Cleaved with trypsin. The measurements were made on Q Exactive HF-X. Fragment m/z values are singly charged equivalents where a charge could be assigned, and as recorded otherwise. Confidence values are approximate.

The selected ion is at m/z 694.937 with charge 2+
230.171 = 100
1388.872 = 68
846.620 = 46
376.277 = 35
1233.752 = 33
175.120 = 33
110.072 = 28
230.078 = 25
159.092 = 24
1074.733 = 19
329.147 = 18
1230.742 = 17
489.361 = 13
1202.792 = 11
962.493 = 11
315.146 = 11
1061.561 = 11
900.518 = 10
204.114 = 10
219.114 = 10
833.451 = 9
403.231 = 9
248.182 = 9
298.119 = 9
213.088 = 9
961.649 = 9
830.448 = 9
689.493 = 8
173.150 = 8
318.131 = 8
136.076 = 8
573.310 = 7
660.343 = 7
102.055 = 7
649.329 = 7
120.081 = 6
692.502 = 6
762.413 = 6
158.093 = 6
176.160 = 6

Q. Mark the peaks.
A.
- immonium W, 159.092
- tag ion, 230.171
- b2-17, 298.119
- b2, 315.146
- y1, 376.277
- y2, 489.361
- y3, 846.620
- b5, 900.518
- y4, 961.649
- y5, 1074.733
- y6, 1202.792
- parent, 1388.872

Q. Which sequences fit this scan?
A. WQLDK[TMT6plex]IK[TMT6plex]
How sure: 99%

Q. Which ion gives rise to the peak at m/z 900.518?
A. The ion b5 accounts for m/z 900.518: the first 5 residues (WQLDK), charge 1+.

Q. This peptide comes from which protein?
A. Desmoplakin (DSP, P15924), residues 233 to 239.

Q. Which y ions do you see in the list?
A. y1, y2, y3, y4, y5 and y6.